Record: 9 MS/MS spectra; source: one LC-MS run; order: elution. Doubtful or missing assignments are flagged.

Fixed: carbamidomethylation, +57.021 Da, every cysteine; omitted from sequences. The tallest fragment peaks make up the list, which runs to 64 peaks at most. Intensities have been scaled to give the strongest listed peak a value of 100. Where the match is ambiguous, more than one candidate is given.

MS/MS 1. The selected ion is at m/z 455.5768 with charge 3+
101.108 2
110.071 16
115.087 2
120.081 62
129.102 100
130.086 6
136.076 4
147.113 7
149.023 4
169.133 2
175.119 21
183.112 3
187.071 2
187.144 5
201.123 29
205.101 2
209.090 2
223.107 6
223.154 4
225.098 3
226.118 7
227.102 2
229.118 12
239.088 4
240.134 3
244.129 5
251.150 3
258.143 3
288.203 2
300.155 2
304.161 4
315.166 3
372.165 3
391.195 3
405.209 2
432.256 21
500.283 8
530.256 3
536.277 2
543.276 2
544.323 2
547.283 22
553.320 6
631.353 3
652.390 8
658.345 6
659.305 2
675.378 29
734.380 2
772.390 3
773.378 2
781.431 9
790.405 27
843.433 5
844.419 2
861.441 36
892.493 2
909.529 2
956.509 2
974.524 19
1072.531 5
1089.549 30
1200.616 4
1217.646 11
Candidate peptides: none found

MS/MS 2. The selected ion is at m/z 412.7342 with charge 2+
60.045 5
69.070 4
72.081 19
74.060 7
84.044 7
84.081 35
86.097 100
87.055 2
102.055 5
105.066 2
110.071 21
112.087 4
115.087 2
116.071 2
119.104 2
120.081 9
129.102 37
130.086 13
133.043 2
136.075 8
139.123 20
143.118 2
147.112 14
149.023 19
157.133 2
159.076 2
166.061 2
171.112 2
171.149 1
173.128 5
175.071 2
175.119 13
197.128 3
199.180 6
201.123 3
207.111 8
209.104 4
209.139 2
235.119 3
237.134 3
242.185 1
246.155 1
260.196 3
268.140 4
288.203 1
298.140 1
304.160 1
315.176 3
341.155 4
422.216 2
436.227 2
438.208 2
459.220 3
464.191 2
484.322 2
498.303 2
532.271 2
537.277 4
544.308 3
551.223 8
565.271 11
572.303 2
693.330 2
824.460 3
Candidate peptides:
#1 [Gln->pyro-Glu]-QRPAEIK [0.50]
Peak identities: {"84.044": "a1", "84.081": "immonium K-NH3", "86.097": "immonium L/I", "102.055": "immonium E", "112.087": "immonium R-NH3", "129.102": "y1-H2O", "130.086": "y1-NH3", "147.112": "y1", "242.185": "y2-H2O", "260.196": "y2", "268.140": "b2", "298.140": "PAE internal", "436.227": "b4", "537.277": "a5", "565.271": "b5", "824.460": "parent"}

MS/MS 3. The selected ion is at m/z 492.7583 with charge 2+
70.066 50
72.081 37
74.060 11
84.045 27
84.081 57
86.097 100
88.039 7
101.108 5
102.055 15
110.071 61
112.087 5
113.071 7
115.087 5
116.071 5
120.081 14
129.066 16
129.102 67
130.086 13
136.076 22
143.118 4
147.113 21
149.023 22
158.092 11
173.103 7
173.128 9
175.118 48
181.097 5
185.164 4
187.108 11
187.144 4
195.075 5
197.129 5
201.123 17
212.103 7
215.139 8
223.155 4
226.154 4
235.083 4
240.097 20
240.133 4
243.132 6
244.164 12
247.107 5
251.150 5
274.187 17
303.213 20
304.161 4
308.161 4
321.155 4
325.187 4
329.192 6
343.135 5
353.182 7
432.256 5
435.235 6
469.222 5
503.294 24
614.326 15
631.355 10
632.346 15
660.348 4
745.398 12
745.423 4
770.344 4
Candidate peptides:
#1 [Gln->pyro-Glu]-QQLEEARK [0.75]
Peak identities: {"84.045": "a1", "84.081": "immonium K-NH3", "86.097": "immonium L/I", "101.108": "immonium K", "102.055": "immonium E", "112.087": "immonium R-NH3", "129.102": "y1-H2O", "130.086": "y1-NH3", "147.113": "y1", "212.103": "a2", "240.097": "b2", "303.213": "y2", "308.161": "y5-NH3 2+", "325.187": "a3", "353.182": "b3", "503.294": "y4", "614.326": "y5-H2O", "632.346": "y5", "745.423": "y6"}

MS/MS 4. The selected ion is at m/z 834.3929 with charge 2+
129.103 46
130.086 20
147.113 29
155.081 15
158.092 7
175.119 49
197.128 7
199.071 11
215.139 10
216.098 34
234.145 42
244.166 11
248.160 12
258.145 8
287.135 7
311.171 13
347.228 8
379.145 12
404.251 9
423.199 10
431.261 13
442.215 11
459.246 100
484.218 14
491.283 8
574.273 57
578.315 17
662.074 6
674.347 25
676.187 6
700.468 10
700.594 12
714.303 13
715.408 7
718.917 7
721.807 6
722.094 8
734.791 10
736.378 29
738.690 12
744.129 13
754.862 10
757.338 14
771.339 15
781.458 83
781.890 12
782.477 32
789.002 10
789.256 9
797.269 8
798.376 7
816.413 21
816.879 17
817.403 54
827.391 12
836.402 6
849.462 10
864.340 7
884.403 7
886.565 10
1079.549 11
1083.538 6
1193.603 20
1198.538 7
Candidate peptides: not identified

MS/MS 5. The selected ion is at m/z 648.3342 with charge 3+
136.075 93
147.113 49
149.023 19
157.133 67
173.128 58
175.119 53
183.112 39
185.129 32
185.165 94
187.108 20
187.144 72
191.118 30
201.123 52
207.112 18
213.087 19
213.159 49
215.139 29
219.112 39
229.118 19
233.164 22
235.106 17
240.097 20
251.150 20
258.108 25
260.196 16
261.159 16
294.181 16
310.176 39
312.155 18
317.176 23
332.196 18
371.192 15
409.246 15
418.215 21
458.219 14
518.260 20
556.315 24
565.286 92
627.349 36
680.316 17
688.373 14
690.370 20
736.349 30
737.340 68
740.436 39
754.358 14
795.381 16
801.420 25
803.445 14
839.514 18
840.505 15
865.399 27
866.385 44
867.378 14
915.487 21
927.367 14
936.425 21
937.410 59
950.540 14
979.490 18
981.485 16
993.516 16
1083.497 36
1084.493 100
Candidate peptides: unidentified

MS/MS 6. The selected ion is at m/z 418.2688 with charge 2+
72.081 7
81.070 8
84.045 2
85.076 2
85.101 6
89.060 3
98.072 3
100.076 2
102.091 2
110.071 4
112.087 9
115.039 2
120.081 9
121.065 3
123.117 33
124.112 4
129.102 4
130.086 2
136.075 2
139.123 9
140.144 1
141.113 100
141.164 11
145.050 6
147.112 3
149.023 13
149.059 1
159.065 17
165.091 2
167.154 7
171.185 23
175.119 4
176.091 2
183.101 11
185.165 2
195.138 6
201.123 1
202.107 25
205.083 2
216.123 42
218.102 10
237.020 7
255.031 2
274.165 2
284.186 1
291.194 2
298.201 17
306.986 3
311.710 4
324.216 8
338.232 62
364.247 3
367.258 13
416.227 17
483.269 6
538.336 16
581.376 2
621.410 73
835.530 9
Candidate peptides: unknown

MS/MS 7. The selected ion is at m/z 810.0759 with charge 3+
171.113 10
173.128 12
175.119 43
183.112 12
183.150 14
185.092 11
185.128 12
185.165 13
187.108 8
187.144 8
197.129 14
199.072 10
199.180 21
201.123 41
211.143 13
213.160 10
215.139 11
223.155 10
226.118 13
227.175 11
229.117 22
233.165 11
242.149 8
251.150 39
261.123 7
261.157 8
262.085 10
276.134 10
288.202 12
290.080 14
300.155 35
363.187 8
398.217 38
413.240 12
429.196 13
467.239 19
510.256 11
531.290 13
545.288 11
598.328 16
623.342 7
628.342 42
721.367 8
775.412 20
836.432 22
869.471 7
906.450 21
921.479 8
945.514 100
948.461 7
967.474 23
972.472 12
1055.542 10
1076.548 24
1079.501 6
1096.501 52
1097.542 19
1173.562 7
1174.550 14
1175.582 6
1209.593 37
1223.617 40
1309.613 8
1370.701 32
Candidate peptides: unknown

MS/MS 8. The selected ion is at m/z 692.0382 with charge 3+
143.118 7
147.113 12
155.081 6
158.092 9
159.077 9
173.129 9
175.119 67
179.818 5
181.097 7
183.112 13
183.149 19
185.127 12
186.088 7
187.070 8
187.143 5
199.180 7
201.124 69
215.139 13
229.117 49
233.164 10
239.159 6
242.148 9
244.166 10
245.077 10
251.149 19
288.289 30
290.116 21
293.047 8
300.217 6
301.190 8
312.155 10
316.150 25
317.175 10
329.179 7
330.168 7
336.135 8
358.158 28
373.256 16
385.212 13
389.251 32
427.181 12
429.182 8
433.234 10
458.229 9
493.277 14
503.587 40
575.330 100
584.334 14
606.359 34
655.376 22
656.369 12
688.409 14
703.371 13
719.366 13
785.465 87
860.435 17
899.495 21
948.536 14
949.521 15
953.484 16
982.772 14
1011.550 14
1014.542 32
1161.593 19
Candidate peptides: unidentified

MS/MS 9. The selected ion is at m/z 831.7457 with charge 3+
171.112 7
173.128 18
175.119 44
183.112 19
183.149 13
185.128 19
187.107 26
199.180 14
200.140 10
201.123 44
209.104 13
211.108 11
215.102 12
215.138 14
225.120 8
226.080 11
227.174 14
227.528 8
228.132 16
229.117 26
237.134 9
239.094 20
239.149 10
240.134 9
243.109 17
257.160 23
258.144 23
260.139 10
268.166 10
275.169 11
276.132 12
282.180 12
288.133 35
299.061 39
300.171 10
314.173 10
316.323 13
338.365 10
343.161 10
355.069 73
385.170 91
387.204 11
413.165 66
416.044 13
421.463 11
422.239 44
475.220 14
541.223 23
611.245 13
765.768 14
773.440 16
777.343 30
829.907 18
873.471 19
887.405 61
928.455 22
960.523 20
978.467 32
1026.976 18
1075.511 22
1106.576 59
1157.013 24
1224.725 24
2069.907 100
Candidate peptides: no peptide assigned

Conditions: Material from Schistosoma mansoni was analysed. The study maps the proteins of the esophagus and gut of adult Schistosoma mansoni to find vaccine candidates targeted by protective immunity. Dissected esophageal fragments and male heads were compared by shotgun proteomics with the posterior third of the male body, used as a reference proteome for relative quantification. Sample details: material: male head; time: adult, 45 days after mouse infection; sex: male. Cleavage enzyme: trypsin.